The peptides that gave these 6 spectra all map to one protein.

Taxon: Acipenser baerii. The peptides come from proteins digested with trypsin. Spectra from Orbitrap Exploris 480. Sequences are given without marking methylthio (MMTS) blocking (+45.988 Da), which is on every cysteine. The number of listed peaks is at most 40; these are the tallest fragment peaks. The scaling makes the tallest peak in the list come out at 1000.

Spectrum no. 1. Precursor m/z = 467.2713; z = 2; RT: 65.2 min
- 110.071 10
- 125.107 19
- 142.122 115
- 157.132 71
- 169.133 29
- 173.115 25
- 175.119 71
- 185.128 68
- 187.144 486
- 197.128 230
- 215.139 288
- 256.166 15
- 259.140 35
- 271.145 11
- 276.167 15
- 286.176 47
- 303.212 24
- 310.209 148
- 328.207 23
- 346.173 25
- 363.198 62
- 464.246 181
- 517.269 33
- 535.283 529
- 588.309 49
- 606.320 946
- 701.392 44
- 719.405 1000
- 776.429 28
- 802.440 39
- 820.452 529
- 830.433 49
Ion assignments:
  175.119 y1
  276.167 y2
  363.198 y3
  464.246 y4
  535.283 y5
  606.320 y6
  719.405 y7
  820.452 y8
  215.139 b2
  259.140 y2-NH3
  346.173 y3-NH3
  517.269 y5-H2O
  588.309 y6-H2O
  701.392 y7-H2O
  802.440 y8-H2O
  197.128 b2-H2O
  310.209 b3-H2O
  187.144 a2
  157.132 int. LA-CO
  185.128 int. LA
  256.166 int. LAA
  286.176 int. TLA
Potential peptides: {"ITLAATSTR": "confident, 99%"}

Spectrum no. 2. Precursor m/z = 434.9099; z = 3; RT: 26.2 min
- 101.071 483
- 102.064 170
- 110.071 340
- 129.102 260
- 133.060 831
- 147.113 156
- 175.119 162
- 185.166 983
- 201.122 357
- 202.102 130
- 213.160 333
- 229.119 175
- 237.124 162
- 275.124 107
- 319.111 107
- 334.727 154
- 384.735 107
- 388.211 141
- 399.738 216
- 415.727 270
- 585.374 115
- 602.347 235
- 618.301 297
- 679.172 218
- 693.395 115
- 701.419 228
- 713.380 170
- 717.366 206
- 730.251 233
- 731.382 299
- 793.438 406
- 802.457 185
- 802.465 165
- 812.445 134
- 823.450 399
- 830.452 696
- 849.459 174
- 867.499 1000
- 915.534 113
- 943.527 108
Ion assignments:
  133.060 y1
  213.160 b2
  693.395 b6
  830.452 b7
  415.727 b7++
  943.527 b8
  812.445 b7-H2O
  185.166 a2
  802.457 a7
  915.534 a8
  388.211 int. LHH
  101.071 imm Q
  110.071 imm H
Potential peptides: {"IVETLHHLVQN": "probable, 95%"}

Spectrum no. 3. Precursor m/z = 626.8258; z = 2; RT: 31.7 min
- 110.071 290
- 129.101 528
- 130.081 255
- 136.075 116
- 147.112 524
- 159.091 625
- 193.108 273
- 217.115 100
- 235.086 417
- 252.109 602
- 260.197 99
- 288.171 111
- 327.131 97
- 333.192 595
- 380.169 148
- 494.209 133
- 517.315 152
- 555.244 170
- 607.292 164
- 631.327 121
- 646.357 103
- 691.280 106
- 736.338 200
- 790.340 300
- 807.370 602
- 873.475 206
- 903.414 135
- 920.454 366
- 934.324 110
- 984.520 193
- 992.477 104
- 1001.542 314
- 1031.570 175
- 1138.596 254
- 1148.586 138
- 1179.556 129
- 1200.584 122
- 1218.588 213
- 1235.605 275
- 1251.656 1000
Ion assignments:
  147.112 y1
  333.192 y2
  517.315 y4
  646.357 y5
  873.475 y7
  1001.542 y8
  1138.596 y9
  252.109 b2
  380.169 b3
  494.209 b4
  607.292 b5
  736.338 b6
  807.370 b7
  920.454 b8
  129.101 y1-H2O
  984.520 y8-NH3
  235.086 b2-NH3
  790.340 b7-NH3
  903.414 b8-NH3
  110.071 imm H
  159.091 imm W
Potential peptides: {"NHQNIEAIWK": "confident, 99%"}

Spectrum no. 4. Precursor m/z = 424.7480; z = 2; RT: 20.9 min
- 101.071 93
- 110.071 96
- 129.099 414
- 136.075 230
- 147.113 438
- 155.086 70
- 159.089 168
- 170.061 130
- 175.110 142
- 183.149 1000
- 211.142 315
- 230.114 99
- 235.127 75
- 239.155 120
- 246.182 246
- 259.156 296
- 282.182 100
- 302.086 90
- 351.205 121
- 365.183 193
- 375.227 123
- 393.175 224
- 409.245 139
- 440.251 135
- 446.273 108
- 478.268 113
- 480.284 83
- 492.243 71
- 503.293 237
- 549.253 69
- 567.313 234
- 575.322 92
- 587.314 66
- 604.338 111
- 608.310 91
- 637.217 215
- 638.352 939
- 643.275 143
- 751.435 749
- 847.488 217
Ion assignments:
  147.113 y1
  246.182 y2
  409.245 y3
  480.284 y4
  567.313 y5
  638.352 y6
  751.435 y7
  211.142 b2
  282.182 b3
  440.251 b5
  351.205 b4-H2O
  183.149 a2
  230.114 int. ASA
  393.175 int. ASAY
  136.075 imm Y
Potential peptides: {"PLASAYVK": "confident, 99%"}

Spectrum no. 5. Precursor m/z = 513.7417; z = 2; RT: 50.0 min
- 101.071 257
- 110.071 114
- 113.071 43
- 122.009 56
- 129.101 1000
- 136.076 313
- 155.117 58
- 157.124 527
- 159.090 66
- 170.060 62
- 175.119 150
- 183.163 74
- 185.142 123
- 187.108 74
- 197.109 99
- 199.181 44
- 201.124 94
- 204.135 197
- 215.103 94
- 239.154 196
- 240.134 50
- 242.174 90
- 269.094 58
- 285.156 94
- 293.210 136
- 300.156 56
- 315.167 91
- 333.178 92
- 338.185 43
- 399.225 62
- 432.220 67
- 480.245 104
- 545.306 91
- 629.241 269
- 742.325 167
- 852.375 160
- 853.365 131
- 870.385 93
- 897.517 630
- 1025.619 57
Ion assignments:
  204.135 y2
  333.178 y3
  480.245 y4
  629.241 y5
  742.325 y6
  870.385 y7
  285.156 b3
  187.108 y2-NH3
  315.167 y3-H2O
  852.375 y7-H2O
  853.365 y7-NH3
  129.101 a2
  101.071 imm Q
Potential peptides: {"GVQLCFEGK": "confident, 99%"}

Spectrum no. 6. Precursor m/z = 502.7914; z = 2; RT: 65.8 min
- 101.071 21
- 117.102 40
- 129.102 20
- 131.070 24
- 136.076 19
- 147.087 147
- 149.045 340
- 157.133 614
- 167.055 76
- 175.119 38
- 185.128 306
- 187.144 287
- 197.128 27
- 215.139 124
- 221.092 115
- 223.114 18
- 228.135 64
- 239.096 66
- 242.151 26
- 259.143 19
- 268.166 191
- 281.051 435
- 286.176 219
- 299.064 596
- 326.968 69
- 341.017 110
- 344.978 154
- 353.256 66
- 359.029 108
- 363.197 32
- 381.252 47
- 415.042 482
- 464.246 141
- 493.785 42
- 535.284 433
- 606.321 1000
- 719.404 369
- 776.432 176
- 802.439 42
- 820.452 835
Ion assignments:
  175.119 y1
  363.197 y3
  464.246 y4
  535.284 y5
  606.321 y6
  719.404 y7
  820.452 y8
  185.128 b2
  286.176 b3
  259.143 y2-NH3
  802.439 y8-H2O
  268.166 b3-H2O
  381.252 b4-H2O
  157.133 a2
  493.785 precursor-H2O++
  187.144 int. IT-CO
  197.128 int. IT-H2O
  215.139 int. IT
Potential peptides: {"AITLAATSTR": "confident, 99%"}

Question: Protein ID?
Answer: Vitellogenin (EOD39_12989, A0A662YPP2, Acipenser ruthenus).